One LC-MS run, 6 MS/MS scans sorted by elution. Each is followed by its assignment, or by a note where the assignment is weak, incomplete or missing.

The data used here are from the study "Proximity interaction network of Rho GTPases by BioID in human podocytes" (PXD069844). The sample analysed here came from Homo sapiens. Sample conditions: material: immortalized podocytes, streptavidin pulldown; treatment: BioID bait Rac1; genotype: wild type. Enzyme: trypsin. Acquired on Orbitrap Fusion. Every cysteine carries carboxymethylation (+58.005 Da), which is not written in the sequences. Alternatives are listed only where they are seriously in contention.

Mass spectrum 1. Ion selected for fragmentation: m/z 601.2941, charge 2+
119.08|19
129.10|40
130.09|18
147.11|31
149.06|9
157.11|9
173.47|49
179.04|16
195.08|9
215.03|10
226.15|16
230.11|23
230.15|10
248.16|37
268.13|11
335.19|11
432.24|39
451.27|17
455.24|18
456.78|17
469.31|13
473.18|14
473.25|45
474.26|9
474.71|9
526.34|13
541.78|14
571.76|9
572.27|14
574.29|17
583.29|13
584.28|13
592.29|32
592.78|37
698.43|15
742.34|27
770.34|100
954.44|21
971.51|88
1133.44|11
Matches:
* RPSEGNEPSTK (firm)
Elemental formula: C48H80N16O20
Cleavages seen: 4 of 10
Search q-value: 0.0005
Residues whose order the peaks leave open: R1-E7
What each peak is: y1-H2O = 129.10, y1-NH3 = 130.09, y1 = 147.11, y2-H2O = 230.15, y2 = 248.16, y3 = 335.19, y4 = 432.24, parent-H2O 2+ = 592.29, parent-NH3 2+ = 592.78, a7 = 742.34, b7 = 770.34

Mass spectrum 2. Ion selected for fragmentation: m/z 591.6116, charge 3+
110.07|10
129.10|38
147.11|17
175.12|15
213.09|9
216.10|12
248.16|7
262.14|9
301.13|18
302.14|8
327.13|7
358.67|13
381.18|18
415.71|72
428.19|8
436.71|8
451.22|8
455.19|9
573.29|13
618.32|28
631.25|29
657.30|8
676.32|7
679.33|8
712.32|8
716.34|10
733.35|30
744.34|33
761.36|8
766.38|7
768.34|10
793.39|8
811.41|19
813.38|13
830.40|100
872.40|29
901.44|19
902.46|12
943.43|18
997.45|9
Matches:
* SQYHDLQAPDNQQTK (firm)
Elemental formula: C74H113N23O28
Cleavages seen: 9 of 14
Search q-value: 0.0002
Residues whose order the peaks leave open: S1-Q2, Y3-D5, N11-Q13
What each peak is: immonium H = 110.07, y1-H2O = 129.10, y1 = 147.11, PD internal = 213.09, b2 = 216.10, y2 = 248.16, YH internal = 301.13, y7 2+ = 415.71, b7-NH3 2+ = 428.19, b7 2+ = 436.71, y8 2+ = 451.22, PDNQ internal = 455.19, y5 = 618.32, b5 = 631.25, a6 = 716.34, y6 = 733.35, b6 = 744.34, y7-NH3 = 813.38, y7 = 830.40, b7 = 872.40, y8 = 901.44, b8 = 943.43

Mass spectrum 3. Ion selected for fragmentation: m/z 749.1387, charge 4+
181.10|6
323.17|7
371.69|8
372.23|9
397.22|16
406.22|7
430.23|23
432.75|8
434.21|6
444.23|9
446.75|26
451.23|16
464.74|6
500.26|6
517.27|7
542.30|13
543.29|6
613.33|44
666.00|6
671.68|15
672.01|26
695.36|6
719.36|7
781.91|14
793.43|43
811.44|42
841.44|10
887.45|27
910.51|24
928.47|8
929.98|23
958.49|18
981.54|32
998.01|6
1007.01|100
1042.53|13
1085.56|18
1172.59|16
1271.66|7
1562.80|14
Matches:
* KAEAAAAPTVAPGPAQPGHVSPTPATTSPGEK (firm)
Elemental formula: C130H209N37O44
Cleavages seen: 16 of 31
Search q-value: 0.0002
Residues whose order the peaks leave open: K1-A6, P8-T9, P14-Q16, P17-G18, P22-T23, P24-A25, P29-K32
What each peak is: APGP internal = 323.17, b9-H2O 2+ = 397.22, b9 2+ = 406.22, y4 = 430.23, y9 2+ = 444.23, b10-H2O 2+ = 446.75, PGPAQ internal = 451.23, y5 = 517.27, b6 = 542.30, y11 2+ = 543.29, b7 = 613.33, y21 3+ = 671.68, y21 3+ isotope = 672.01, y22 3+ = 695.36, y7 = 719.36, y16 2+ = 781.91, b18 2+ = 793.43, b9 = 811.44, y9 = 887.45, b10 = 910.51, y19 2+ = 929.98, y20 2+ = 958.49, b11 = 981.54, y21-H2O 2+ = 998.01, y21 2+ = 1007.01, y22 2+ = 1042.53, y11 = 1085.56, y12 = 1172.59, y13 = 1271.66, y16 = 1562.80

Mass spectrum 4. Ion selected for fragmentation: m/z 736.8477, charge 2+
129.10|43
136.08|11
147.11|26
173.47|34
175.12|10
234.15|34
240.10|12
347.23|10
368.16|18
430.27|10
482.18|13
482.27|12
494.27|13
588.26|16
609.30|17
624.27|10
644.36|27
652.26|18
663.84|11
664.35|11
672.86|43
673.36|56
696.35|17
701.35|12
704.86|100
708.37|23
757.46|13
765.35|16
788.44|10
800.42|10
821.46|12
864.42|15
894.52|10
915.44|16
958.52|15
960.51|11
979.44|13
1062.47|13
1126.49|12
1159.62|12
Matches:
* [-17.0265]-QQQM[+15.9949]HIVDM[+15.9949]LSK (firm)
Elemental formula: C61H101N17O21S2
Cleavages seen: 10 of 11
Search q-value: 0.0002
Residues whose order the peaks leave open: Q1-Q2
What each peak is: y1-H2O = 129.10, y1 = 147.11, y2 = 234.15, b2 = 240.10, y3 = 347.23, b3 = 368.16, y4-CH4SO = 430.27, y4 = 494.27, b5-CH4SO = 588.26, y5 = 609.30, b5 = 652.26, b6-CH4SO = 701.35, parent-CH4SO 2+ = 704.86, y6 = 708.37, b6 = 765.35, y7 = 821.46, b7 = 864.42, b8-CH4SO = 915.44, y8 = 958.52, b8 = 979.44, b9 = 1126.49

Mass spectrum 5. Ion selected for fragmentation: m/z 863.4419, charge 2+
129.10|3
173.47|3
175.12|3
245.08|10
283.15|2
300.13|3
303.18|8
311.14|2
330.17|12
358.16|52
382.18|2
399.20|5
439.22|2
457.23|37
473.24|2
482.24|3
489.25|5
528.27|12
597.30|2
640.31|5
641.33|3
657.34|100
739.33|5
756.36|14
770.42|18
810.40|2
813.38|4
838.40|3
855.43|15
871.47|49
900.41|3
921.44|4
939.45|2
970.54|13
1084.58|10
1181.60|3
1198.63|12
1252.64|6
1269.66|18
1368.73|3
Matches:
* EDLVGPEVGASPQSGRK (tentative)
What each peak is: y1-H2O = 129.10, b2 = 245.08, a3 = 330.17, b3 = 358.16, b4-H2O = 439.22, b4 = 457.23, y13-NH3 = 1252.64, y13 = 1269.66, y14 = 1368.73

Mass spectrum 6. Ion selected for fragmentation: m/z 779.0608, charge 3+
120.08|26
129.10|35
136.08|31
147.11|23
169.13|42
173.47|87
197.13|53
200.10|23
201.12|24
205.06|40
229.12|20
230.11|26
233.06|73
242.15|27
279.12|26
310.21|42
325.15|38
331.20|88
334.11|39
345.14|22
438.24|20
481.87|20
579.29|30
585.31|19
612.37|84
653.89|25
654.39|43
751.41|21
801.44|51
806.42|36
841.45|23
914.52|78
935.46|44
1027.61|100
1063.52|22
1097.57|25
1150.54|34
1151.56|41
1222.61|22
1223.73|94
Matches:
* EVNLFLQAQAASQENLEQFR (good)
Elemental formula: C102H159N29O34
Cleavages seen: 6 of 19
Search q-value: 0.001
Residues whose order the peaks leave open: E1-V2, N3-A11, N15-L16, E17-R20
What each peak is: immonium F = 120.08, a2 = 201.12, b2 = 229.12, AAS internal = 230.11, b3-H2O = 325.15, SQE internal = 345.14, b4-H2O = 438.24, y4 = 579.29, b5-H2O = 585.31, y6 = 806.42, y7 = 935.46, y8 = 1063.52, b10-NH3 = 1097.57, y9 = 1150.54